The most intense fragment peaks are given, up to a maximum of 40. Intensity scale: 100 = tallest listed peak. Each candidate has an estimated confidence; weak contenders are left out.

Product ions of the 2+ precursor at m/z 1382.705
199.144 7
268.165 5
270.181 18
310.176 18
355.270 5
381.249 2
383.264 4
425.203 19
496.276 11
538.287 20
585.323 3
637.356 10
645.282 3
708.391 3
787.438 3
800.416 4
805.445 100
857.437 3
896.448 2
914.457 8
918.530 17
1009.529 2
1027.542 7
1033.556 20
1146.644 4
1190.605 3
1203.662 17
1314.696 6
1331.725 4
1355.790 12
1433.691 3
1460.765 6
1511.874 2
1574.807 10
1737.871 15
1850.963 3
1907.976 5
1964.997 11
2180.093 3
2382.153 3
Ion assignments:
m/z 805.445: y(7)
m/z 1033.556: y(9)
m/z 538.287: y(4)
m/z 425.203: y(3)
m/z 270.181: b(3)
m/z 310.176: y(2)
m/z 918.530: y(8)
m/z 1203.662: y(11)
m/z 1737.871: y(15)
m/z 496.276: internal PAVID
m/z 1964.997: y(18)
m/z 1574.807: y(14)
m/z 637.356: y(5)
m/z 914.457: b(10)
m/z 199.144: b(2)
m/z 1027.542: b(11)
m/z 1460.765: y(13)
m/z 1314.696: y(12)-17
m/z 268.165: internal PAV
m/z 355.270: a(4)
m/z 1907.976: y(17)
m/z 1331.725: y(12)
m/z 383.264: b(4)
m/z 800.416: b(8)
m/z 1146.644: y(10)
m/z 2382.153: y(22)
m/z 787.438: y(7)-18
m/z 708.391: y(6)
m/z 857.437: b(9)
m/z 2180.093: y(20)
m/z 1433.691: b(14)
m/z 1190.605: b(12)
m/z 585.323: b(6)
m/z 1850.963: y(16)
m/z 381.249: internal IPAV
m/z 896.448: b(10)-18
m/z 1009.529: b(11)-18
Leading candidate: VVAISDSQGGIYNEQGIDIPAVIDYK (secure, 99%)
Modifications: none | Monoisotopic mass: 2763.3967 Da | Cleavages seen: 21 of 25 | Protein's organism: Synechocystis sp.

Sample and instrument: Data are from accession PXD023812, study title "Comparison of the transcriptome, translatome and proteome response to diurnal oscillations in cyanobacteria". Species: Synechocystis sp. PCC 6803 substr. GT-I. The proteins underwent trypsin digestion. Data were collected with HCD fragmentation on Q Exactive HF.